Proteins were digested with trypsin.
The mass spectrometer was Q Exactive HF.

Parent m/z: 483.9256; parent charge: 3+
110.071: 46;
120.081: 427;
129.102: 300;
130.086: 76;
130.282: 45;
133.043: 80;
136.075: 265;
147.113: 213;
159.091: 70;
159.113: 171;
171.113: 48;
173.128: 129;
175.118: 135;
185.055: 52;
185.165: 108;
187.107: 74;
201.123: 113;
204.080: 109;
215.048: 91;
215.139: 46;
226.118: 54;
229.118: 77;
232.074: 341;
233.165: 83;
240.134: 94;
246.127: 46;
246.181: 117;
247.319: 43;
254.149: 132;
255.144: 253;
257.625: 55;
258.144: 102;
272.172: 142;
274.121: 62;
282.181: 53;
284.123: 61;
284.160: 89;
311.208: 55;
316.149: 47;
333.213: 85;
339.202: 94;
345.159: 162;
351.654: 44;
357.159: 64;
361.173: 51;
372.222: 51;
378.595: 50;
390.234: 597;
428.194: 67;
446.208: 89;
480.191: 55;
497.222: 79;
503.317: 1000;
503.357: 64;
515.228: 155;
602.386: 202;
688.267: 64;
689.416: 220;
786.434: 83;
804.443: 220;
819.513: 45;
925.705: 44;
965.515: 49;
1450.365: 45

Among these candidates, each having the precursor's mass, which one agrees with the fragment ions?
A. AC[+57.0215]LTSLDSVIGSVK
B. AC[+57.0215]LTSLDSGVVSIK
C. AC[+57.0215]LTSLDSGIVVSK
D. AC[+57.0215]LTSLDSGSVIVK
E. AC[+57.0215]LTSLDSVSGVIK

A

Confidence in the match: 99%
Annotation: y_1 147.113, y_2 246.181, y_3 333.213, y_4 390.234, y_5 503.317, y_6 602.386, y_7 689.416, y_8 804.443, b_2 232.074, b_3 345.159, b_4 446.208, y_1-18 129.102, y_1-17 130.086, y_4-18 372.222, y_4-17^2 187.107, y_8-18 786.434, b_4-18 428.194, b_5-18 515.228, a_2 204.080, int. IG 171.113, int. SL-28 173.128, int. SL 201.123, int. LT 215.139, int. LD 229.118, int. IGS-18 240.134, int. C[+57.0215]L-28 246.127, int. IGS 258.144, int. C[+57.0215]L 274.121, int. SLD 316.149, imm C(cam) 133.043